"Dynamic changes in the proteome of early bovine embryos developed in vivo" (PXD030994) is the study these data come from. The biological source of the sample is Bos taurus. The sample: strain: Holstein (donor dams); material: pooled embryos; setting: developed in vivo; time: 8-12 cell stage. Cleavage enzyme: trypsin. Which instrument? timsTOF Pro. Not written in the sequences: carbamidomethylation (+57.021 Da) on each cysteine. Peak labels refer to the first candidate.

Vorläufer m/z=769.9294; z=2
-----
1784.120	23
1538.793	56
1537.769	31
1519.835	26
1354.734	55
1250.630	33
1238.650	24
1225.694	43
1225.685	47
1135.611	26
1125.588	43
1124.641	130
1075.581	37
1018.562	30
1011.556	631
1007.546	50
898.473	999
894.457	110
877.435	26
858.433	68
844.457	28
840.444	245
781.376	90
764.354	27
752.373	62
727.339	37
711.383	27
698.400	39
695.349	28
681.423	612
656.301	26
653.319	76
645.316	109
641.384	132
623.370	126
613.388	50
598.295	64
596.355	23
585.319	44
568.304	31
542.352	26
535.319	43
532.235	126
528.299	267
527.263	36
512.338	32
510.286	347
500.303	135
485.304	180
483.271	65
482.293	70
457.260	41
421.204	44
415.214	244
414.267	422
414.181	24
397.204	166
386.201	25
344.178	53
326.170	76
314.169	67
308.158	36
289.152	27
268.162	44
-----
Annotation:
ion	m/z
y4	414.27
y5	485.30
y7	681.42
y9	898.47
y10	1011.56
y11	1124.64
y12	1225.69
y13	1354.73
b3	314.17
b4	415.21
b5	528.30
b6	641.38
b7	698.40
b8	858.43
b11	1125.59
b4-H2O	397.20
b5-H2O	510.29
b6-H2O	623.37
a5	500.30
a6	613.39
internal PVA	268.16
internal LET-H2O	326.17
internal LET	344.18
internal LETL	457.26
internal PVAPVA	535.32
Top candidate: ALETLLGCPVAPVAK
Match confidence: 99%
Modifications: only the fixed ones; Molecular formula: C69H119N17O20S; Monoisotopic mass: 1537.8538 Da; Mass error: -6.2 ppm; Matched intensity: 72%; Bonds covered: 9 of 14; Measured neutral mass: 1537.844 Da; Stretches of unproven order: A1-L2, P9-V10, P12-K15